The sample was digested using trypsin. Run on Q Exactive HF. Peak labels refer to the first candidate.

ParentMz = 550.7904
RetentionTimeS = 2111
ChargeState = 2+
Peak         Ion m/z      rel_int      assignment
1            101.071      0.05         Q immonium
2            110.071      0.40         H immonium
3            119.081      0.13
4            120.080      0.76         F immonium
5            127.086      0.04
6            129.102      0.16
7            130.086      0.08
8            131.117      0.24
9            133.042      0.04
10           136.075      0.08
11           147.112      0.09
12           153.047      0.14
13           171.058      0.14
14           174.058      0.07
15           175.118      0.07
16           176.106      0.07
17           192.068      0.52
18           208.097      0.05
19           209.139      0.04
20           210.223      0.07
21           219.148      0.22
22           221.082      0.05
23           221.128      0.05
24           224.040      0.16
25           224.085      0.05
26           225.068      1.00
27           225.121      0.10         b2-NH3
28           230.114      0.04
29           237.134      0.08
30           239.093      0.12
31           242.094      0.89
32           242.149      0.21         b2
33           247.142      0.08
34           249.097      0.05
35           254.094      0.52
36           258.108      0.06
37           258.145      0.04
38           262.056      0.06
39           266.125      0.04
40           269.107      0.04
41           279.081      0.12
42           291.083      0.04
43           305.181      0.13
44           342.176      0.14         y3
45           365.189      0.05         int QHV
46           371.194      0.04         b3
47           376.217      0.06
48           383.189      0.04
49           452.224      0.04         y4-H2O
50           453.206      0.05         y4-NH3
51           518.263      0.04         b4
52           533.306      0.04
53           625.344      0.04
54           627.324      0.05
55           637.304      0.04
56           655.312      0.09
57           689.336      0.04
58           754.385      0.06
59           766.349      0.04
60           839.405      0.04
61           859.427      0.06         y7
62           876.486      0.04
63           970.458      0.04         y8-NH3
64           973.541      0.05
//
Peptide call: LQEFLQHVS
ID confidence: 95%
PTMs: none
Molecular formula: C50H77N13O15
Theoretical neutral mass: 1099.5662 Da
Precursor error: +0.0 ppm
Explained intensity: 23%
Backbone bonds with an ion: 4 of 8
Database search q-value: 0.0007
Measured neutral mass: 1099.566 Da
Order not shown by the fragments: L1-Q2, L5-Q6, H7-S9